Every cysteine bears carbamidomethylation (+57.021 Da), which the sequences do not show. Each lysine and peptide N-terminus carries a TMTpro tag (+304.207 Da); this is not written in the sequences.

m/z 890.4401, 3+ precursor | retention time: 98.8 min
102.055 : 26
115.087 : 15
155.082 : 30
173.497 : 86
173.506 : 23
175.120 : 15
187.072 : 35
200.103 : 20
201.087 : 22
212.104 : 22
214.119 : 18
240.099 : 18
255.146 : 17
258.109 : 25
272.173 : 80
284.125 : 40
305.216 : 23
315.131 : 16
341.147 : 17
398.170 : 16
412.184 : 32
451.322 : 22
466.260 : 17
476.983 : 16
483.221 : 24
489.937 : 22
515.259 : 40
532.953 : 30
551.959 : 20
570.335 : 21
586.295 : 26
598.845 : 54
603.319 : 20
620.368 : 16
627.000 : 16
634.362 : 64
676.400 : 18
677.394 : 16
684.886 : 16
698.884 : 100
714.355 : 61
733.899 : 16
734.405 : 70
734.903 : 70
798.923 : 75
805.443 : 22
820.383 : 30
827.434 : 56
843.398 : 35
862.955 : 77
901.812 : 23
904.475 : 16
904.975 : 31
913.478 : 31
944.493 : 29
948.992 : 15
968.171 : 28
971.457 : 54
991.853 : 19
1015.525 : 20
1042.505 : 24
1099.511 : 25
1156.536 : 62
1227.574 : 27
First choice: AAAGGEGAAAPGEQAGGAGAEGAAGGEPR
Chance of being right: 0.90
Runners-up: none
Theoretical neutral mass: 2668.2762 Da | Error: +8.3 ppm | Share of listed intensity explained: 34% | Bonds covered: 10 of 28 | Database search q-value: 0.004 | Organism: Mus musculus | Stretches of unproven order: A1-Q14, G17-A18, G19-A20, G22-A23, G25-E27
Interpreted peaks: {"102.055": "Imm-E", "175.120": "y1", "200.103": "AAG internal", "214.119": "AAA internal", "240.099": "EGA-H2O internal", "255.146": "y2-NH3", "258.109": "EGA internal", "272.173": "y2", "284.125": "PGE internal", "305.216": "cleaved tag", "315.131": "GEQ internal", "341.147": "GGEP internal", "412.184": "PGEQ internal", "483.221": "PGEQA internal", "515.259": "y5", "586.295": "y6", "714.355": "y8", "843.398": "y9", "971.457": "y11", "1099.511": "y13", "1156.536": "y14", "1227.574": "y15"}

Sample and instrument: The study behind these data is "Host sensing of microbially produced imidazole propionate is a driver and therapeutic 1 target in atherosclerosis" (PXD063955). Biological source: Mus musculus. Proteolysis: trypsin. Fragmentation was carried out by HCD, with Orbitrap Fusion as the instrument.